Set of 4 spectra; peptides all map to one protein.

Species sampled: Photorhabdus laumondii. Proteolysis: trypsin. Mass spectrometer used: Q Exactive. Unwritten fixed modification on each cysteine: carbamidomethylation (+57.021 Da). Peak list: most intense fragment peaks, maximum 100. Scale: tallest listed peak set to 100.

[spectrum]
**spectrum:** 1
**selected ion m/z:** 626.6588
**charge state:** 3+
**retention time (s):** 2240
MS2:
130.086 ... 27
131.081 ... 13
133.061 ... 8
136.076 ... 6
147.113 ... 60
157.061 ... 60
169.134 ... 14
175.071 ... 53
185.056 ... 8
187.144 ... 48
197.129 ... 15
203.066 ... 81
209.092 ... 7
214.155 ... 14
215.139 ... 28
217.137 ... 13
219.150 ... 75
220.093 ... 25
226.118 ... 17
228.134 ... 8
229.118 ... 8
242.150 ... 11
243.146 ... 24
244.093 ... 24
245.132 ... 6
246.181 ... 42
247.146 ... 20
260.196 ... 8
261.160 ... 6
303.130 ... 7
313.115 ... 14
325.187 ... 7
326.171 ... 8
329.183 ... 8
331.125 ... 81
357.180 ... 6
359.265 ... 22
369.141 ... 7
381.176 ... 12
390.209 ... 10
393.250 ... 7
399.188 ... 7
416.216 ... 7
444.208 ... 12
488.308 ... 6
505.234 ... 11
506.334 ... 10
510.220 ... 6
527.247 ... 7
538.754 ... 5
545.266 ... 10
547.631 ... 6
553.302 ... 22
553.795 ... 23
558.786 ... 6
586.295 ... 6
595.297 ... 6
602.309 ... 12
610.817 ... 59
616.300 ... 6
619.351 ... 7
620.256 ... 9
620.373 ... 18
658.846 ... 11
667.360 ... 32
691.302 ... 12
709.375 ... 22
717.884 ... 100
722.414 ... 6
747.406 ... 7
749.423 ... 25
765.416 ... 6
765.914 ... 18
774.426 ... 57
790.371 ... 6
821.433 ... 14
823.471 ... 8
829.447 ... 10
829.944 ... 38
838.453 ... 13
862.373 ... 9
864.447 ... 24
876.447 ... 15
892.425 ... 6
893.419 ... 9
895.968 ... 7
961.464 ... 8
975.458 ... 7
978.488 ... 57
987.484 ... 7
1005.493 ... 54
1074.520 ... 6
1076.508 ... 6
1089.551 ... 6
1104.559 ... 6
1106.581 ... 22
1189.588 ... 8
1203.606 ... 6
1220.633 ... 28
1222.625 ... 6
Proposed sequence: SDQLTINKNDENFLVK, 0.99
Fragment ions:
130.086 y1-NH3
147.113 y1
175.071 a2
185.056 b2-H2O
187.144 LT-CO internal
197.129 LT-H2O internal
203.066 b2
214.155 QL-CO internal
215.139 LT internal
228.134 IN internal
242.150 QL internal
243.146 NK internal
244.093 DQ internal
246.181 y2
261.160 FL internal
303.130 a3
313.115 b3-H2O
329.183 TIN internal
331.125 b3
357.180 DQL internal
359.265 y3
416.216 a4
444.208 b4
506.334 y4
527.247 b5-H2O
553.795 y9(2+)
602.309 y10-NH3(2+)
610.817 y10(2+)
620.373 y5
658.846 y11-NH3(2+)
667.360 y11(2+)
709.375 y12-NH3(2+)
717.884 y12(2+)
749.423 y6
765.416 y13-H2O(2+)
765.914 y13-NH3(2+)
774.426 y13(2+)
829.447 y14-H2O(2+)
829.944 y14-NH3(2+)
838.453 y14(2+)
864.447 y7
895.968 y15(2+)
961.464 y8-NH3
978.488 y8
1089.551 y9-NH3
1106.581 y9
1203.606 y10-NH3
1220.633 y10

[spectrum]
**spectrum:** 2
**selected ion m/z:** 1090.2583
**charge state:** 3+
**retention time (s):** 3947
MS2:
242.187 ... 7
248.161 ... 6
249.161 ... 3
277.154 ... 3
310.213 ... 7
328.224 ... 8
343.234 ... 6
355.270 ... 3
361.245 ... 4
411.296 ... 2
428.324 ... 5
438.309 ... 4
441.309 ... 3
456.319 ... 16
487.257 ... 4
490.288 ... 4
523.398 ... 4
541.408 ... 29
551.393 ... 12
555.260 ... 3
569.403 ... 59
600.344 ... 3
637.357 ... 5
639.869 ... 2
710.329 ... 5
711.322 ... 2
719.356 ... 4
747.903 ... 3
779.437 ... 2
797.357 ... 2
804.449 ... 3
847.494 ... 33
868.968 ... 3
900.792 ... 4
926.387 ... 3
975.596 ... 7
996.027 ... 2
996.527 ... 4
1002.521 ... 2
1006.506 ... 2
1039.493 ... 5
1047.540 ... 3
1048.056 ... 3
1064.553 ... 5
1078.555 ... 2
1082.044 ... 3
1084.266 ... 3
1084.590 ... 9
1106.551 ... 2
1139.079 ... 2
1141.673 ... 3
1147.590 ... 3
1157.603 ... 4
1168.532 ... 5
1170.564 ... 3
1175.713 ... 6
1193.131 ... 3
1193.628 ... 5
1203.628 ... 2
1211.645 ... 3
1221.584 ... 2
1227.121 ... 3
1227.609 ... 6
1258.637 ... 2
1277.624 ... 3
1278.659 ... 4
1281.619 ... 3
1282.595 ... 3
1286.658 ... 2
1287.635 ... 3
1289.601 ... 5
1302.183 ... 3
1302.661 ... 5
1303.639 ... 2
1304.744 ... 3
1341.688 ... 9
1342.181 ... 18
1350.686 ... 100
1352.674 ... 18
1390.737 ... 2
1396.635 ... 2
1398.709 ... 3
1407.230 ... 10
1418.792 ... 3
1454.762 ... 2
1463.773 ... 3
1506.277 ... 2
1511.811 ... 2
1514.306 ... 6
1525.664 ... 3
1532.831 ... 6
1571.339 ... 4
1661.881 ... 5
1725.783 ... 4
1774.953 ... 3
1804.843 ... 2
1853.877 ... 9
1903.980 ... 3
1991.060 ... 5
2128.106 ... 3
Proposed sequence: KLTLIPSMASVHSELENNESLKPLFEITK, 0.99
Fragment ions:
242.187 b2
248.161 y2
310.213 LTL-H2O internal
328.224 LTL internal
343.234 b3
361.245 y3
428.324 a4
438.309 b4-H2O
441.309 LTLI internal
456.319 b4
487.257 PLFE internal
490.288 y4
541.408 a5
551.393 b5-H2O
569.403 b5
600.344 PLFEI internal
637.357 y5
639.869 b12(2+)
747.903 b14(2+)
804.449 b15(2+)
847.494 y7
868.968 b16(2+)
975.596 y8
996.027 y17(2+)
996.527 y17(2+) 13C
1047.540 b19(2+)
1048.056 b19(2+) 13C
1064.553 y18(2+)
1082.044 b20-H2O(2+)
1084.266 parent-H2O(3+)
1084.590 parent-NH3(3+)
1139.079 b21-NH3(2+)
1141.673 b11
1147.590 b21(2+)
1157.603 y20(2+)
1175.713 y10
1193.131 y21(2+)
1193.628 y21(2+) 13C
1211.645 b22(2+)
1258.637 y22(2+)
1304.744 y11
1341.688 y24-H2O(2+)
1342.181 y24-NH3(2+)
1350.686 y24(2+)
1398.709 y25-NH3(2+)
1407.230 y25(2+)
1418.792 y12
1454.762 b26(2+)
1463.773 y26(2+)
1514.306 y27(2+)
1532.831 y13
1661.881 y14
1774.953 y15
1903.980 y16
1991.060 y17
2128.106 y18

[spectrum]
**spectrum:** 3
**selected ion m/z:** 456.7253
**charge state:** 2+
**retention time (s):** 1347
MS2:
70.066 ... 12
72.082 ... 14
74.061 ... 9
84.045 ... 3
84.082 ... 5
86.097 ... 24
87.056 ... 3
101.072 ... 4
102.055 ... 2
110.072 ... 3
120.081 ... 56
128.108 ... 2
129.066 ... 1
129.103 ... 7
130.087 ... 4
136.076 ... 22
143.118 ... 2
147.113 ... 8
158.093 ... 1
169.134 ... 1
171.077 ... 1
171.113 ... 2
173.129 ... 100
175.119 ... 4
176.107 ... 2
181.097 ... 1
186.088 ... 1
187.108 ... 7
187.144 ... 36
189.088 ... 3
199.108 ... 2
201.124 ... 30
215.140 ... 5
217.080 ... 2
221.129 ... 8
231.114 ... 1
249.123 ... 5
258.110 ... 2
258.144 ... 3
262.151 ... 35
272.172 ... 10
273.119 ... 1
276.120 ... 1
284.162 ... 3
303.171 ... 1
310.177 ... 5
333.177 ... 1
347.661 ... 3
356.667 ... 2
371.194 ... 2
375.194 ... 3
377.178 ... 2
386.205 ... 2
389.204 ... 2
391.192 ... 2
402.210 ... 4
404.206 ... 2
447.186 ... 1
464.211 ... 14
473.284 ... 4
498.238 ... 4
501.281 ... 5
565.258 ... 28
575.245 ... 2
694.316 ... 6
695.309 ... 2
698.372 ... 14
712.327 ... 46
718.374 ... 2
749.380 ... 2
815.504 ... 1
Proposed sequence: SLFTSDSR, 0.99
Fragment ions:
74.061 immonium T
86.097 immonium L/I
120.081 immonium F
158.093 y1-NH3
171.077 TS-H2O internal
173.129 a2
175.119 y1
189.088 TS internal
201.124 b2
221.129 FT-CO internal
231.114 FT-H2O internal
249.123 FT internal
262.151 y2
347.661 y6-H2O(2+)
356.667 y6(2+)
377.178 y3
404.206 y7-H2O(2+)
447.186 y4-NH3
464.211 y4
565.258 y5
694.316 y6-H2O
695.309 y6-H2O 13C
712.327 y6

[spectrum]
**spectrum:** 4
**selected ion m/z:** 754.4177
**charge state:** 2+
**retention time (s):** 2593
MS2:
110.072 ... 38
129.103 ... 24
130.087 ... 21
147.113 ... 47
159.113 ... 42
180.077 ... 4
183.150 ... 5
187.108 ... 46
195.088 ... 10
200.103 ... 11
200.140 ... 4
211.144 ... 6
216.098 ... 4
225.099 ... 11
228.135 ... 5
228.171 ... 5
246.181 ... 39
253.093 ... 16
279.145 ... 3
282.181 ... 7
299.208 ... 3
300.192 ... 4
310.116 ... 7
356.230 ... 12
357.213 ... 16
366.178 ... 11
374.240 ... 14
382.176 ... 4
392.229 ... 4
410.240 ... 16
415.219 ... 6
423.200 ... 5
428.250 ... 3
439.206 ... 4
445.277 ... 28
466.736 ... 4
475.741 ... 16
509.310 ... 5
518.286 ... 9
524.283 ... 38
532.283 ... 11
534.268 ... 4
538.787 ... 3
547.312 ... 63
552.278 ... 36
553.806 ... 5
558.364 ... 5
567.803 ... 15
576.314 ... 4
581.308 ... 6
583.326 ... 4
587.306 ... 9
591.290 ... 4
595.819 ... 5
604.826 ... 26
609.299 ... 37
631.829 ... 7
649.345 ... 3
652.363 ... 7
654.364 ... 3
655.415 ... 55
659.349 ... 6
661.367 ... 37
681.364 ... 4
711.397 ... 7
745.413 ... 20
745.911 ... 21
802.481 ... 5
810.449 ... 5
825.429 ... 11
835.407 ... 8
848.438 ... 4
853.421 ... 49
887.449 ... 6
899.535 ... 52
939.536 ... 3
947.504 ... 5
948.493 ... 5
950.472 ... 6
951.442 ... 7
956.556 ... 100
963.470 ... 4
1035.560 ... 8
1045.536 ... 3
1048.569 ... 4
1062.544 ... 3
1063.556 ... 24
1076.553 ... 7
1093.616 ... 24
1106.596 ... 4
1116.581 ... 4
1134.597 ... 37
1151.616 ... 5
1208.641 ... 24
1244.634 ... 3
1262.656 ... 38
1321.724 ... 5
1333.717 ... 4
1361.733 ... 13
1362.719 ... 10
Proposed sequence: SVIDHGPFPLAQVK, 0.99
Fragment ions:
110.072 immonium H
129.103 y1-H2O
130.087 y1-NH3
147.113 y1
159.113 a2
183.150 PL-CO internal
187.108 b2
195.088 HG internal
200.103 AQ internal
200.140 QV-CO internal
211.144 PL internal
225.099 DH-CO internal
228.135 QV internal
228.171 y2-H2O
246.181 y2
253.093 DH internal
282.181 b3-H2O
300.192 b3
310.116 DHG internal
356.230 y3-H2O
357.213 y3-NH3
366.178 IDH internal
374.240 y3
410.240 PLAQ internal
415.219 b4
423.200 IDHG internal
428.250 y4-NH3
439.206 HGPF internal
445.277 y4
466.736 b9-H2O(2+)
475.741 b9(2+)
509.310 PLAQV internal
524.283 a5
532.283 b10(2+)
534.268 b5-H2O
547.312 y10(2+)
552.278 b5
558.364 y5
567.803 b11(2+)
581.308 a6
591.290 b6-H2O
595.819 y11-H2O(2+)
604.826 y11(2+)
609.299 b6
631.829 b12(2+)
652.363 y12-H2O(2+)
654.364 PFPLAQ internal
655.415 y6
661.367 y12(2+)
681.364 b13(2+)
745.413 parent-H2O(2+)
745.911 parent-NH3(2+)
802.481 y7
825.429 a8
835.407 b8-H2O
853.421 b8
899.535 y8
939.536 y9-NH3
950.472 b9
956.556 y9
1035.560 a10
1063.556 b10
1093.616 y10
1106.596 a11
1116.581 b11-H2O
1134.597 b11
1208.641 y11
1244.634 b12-H2O
1262.656 b12
1321.724 y12
1333.717 a13
1361.733 b13
1362.719 b13 13C

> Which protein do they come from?
DUF945 family protein (GPY51_03915, A0A6L9JGS7).

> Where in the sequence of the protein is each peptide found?
SVIDHGPFPLAQVK (94-107), KLTLIPSMASVHSELENNESLKPLFEITK (108-136), SLFTSDSR (139-146), SDQLTINKNDENFLVK (195-210).

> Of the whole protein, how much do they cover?
67 of its 515 residues (13%).